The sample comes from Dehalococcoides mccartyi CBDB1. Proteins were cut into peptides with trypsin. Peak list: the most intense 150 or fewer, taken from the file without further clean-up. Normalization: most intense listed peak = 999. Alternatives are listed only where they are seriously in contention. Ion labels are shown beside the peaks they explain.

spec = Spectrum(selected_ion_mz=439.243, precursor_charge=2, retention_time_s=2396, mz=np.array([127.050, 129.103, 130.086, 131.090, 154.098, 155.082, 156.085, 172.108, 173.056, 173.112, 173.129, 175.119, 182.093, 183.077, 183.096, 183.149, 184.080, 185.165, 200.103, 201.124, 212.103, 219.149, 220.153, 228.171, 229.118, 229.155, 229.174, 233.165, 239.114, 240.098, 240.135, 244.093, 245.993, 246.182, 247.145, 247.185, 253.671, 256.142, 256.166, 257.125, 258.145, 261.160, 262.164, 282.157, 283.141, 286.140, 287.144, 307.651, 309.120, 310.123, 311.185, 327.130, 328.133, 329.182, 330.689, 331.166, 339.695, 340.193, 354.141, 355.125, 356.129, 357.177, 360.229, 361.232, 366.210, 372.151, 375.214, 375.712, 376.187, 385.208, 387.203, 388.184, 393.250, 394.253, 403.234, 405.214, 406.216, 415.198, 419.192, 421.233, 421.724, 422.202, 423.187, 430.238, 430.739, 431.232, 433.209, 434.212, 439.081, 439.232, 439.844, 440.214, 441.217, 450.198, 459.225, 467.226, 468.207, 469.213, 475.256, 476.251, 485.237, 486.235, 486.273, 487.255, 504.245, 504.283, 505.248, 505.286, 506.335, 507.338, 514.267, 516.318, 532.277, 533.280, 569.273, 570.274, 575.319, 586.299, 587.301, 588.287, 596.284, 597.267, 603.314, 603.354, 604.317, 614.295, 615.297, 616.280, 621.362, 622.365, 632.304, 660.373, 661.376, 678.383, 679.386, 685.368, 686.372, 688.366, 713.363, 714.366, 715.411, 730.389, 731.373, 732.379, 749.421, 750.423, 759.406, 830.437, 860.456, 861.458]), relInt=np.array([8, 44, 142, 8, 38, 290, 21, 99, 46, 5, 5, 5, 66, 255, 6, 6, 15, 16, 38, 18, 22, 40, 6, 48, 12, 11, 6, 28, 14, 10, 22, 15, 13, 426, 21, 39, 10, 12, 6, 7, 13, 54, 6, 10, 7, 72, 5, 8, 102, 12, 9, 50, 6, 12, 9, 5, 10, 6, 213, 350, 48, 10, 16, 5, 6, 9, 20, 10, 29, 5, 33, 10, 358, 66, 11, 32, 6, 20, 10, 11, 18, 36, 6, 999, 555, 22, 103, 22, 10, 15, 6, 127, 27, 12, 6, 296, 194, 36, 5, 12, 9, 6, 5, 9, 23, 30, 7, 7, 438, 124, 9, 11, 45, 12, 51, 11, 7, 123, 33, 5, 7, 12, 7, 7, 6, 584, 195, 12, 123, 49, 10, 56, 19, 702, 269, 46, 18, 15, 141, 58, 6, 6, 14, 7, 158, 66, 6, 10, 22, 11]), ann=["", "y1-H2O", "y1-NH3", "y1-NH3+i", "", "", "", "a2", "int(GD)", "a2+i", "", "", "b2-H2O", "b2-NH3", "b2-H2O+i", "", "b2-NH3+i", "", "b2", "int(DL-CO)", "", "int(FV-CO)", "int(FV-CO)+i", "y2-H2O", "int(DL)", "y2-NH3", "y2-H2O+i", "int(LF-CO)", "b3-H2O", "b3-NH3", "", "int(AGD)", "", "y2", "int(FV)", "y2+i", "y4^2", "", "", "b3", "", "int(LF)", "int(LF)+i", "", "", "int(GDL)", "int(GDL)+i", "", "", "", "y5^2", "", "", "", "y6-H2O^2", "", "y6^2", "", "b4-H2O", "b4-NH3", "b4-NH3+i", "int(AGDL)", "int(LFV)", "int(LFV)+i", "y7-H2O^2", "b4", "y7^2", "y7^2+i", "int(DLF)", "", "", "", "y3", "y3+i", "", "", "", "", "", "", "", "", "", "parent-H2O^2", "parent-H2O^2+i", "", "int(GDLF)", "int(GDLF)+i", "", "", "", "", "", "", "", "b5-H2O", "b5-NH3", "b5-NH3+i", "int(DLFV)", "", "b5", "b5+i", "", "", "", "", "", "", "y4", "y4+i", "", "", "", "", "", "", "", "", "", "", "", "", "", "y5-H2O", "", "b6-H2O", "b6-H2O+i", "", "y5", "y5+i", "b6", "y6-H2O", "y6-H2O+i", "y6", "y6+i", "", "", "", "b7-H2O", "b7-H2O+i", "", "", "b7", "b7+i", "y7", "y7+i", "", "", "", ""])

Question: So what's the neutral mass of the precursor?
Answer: The calculation (m/z − 1.00728) × 2 returns 876.471 Da.

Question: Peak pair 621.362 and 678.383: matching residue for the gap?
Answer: A gap of 57.021 fits glycine (G), residue mass 57.021.

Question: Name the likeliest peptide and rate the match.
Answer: QAGDLFVK (prob. 99%)

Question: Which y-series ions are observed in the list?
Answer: y2, y3, y4, y5, y6 and y7.

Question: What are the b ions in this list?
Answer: b2, b3, b4, b5, b6 and b7.

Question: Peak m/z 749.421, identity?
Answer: The ion y7 accounts for m/z 749.421: the last 7 residues (AGDLFVK), charge 1+.

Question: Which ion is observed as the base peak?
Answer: m/z 430.238, ion parent-H2O^2, the whole peptide after loss of water.